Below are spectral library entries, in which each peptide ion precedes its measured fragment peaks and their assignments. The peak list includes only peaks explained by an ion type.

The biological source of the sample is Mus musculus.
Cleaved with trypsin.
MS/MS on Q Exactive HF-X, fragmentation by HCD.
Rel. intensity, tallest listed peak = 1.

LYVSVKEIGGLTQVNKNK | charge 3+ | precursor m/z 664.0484
147.113, 0.164 "y1"; 243.144, 0.141 "y2-H2O"; 249.160, 1.000 "a2"; 261.156, 0.179 "y2"; 277.155, 0.676 "b2"; 416.238, 0.114 "y7^2";
503.297, 0.203 "y4"; 521.282, 0.115 "y10-NH3^2"; 602.365, 0.216 "y5"; 714.914, 0.214 "y13^2"; 730.430, 0.117 "y6"; 831.467, 0.276 "y7";
857.499, 0.437 "y16^2"; 939.029, 0.125 "y17^2"; 1041.566, 0.194 "y10-NH3"; 1058.598, 0.229 "y10"
Confidence in the match: 99%

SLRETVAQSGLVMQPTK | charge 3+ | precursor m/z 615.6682
129.102, 0.756 "y1-H2O"; 130.086, 0.218 "y1-NH3"; 147.113, 0.351 "y1"; 200.103, 0.164 "internal AQ"; 201.124, 0.145 "b2"; 248.161, 0.122 "y2";
258.145, 0.131 "internal SGL"; 327.203, 0.125 "y3-H2O"; 345.213, 1.000 "y3"; 455.262, 0.112 "y4-H2O"; 456.246, 0.229 "y4-NH3"; 468.257, 0.084 "b4-H2O";
473.274, 0.091 "y4"; 506.266, 0.113 "b10-H2O^2"; 535.790, 0.083 "y10-H2O^2"; 569.310, 0.077 "b5-H2O"; 587.311, 0.251 "b5"; 604.313, 0.550 "y5";
686.382, 0.603 "b6"; 703.382, 0.592 "y6"; 729.430, 0.144 "a7"; 757.421, 0.601 "b7"; 816.465, 0.162 "y7"; 873.487, 0.265 "y8";
885.480, 0.219 "b8"; 960.519, 0.345 "y9"; 1029.532, 0.342 "b10"; 1142.619, 0.095 "b11"
Confidence in the match: 99%

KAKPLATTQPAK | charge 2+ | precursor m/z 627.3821
129.103, 1.000 "y1-H2O"; 130.087, 0.046 "y1-NH3"; 147.113, 0.130 "y1"; 200.140, 0.224 "b2"; 315.203, 0.261 "y3"; 328.234, 0.208 "b3";
527.822, 0.142 "y10^2"; 716.398, 0.057 "y7"; 829.477, 0.032 "y8"; 926.531, 0.587 "y9"; 939.564, 0.104 "b9"; 1125.656, 0.043 "y11"
Confidence in the match: 99%

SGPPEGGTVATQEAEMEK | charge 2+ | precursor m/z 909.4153
127.087, 0.033 "internal GP-CO"; 129.102, 0.078 "y1-H2O"; 130.087, 0.047 "y1-NH3"; 147.113, 0.104 "y1"; 155.081, 0.042 "internal GP"; 195.113, 0.050 "internal PP";
224.103, 0.049 "b3-H2O"; 242.114, 0.147 "b3"; 258.144, 0.054 "y2-H2O"; 276.156, 0.070 "y2"; 324.155, 0.133 "internal PPE"; 339.167, 0.051 "b4";
381.176, 0.050 "internal GPPE"; 407.196, 0.121 "y3"; 438.198, 0.030 "internal PPEGG"; 450.199, 0.036 "b5-H2O"; 468.209, 0.087 "b5"; 507.222, 0.041 "b6-H2O";
525.234, 0.035 "b6"; 536.240, 0.080 "y4"; 607.274, 0.100 "y5"; 665.288, 0.038 "b8-H2O"; 736.319, 0.069 "y6"; 764.357, 0.052 "b9-H2O";
782.368, 0.035 "b9"; 788.862, 0.088 "y15^2"; 828.382, 0.114 "y16-H2O^2"; 837.388, 1.000 "y16^2"; 965.422, 0.145 "y8"; 1036.460, 0.212 "y9";
1135.528, 0.098 "y10"; 1236.575, 0.065 "y11"; 1293.600, 0.096 "y12"; 1350.620, 0.213 "y13"; 1479.662, 0.068 "y14"; 1576.718, 0.300 "y15"
Confidence in the match: 99%

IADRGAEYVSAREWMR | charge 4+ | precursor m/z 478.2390
136.076, 0.189 "Imm-Y"; 157.134, 0.070 "a2"; 158.092, 0.029 "y1-NH3"; 175.119, 0.194 "y1"; 343.175, 0.023 "internal ADR"; 468.226, 0.130 "y7^2";
492.236, 0.039 "y3"; 537.599, 0.147 "y13^3"; 575.941, 0.167 "y14^3"; 599.297, 0.127 "y9^2"; 599.621, 1.000 "y15^3"; 713.356, 0.088 "b7";
727.843, 0.078 "y12^2"; 876.415, 0.043 "b8"; 918.422, 0.085 "y7-NH3"; 1017.499, 0.023 "y8-NH3"
Confidence in the match: 99%